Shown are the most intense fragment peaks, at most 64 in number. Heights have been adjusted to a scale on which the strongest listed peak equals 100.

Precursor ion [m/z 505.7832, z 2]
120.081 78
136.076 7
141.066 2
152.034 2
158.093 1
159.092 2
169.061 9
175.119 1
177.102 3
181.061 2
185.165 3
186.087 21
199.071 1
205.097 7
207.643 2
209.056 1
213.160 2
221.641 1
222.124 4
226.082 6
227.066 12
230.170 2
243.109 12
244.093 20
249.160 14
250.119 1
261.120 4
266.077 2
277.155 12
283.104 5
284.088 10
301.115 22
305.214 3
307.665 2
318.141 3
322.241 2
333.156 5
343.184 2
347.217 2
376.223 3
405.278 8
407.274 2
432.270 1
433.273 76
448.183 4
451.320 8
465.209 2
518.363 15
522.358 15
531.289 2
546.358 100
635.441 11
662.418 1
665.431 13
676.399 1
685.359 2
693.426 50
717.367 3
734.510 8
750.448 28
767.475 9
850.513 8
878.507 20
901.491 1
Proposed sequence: (tmtpro)-IQFGGAN
Assignment confidence: moderate
Alternatives: (tmtpro)-QIFGGAN (very weak)
The order of two neighbouring residues is in doubt.
Precursor neutral mass: 1009.552 Da
Fragment assignments (best match): 120.08: imm F | 177.10: int. FG-CO | 186.09: y2-H2O | 205.10: int. FG | 243.11: y3-H2O | 244.09: y3-NH3 | 261.12: y3 | 301.12: y4-NH3 | 305.21: whole tag | 318.14: y4 | 333.16: int. QFG | 448.18: y5-NH3 | 465.21: y5 | 518.36: a2 | 546.36: b2 | 665.43: a3 | 676.40: b3-NH3 | 693.43: b3 | 750.45: b4 | 850.51: a6 | 878.51: b6

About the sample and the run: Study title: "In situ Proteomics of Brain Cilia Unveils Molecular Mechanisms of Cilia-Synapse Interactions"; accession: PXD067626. Taxonomy: Mus musculus. Sample conditions: extract: streptavidin-enriched biotinylated proteins; fraction: fraction 6. Proteins were digested with trypsin. Fragmentation: HCD.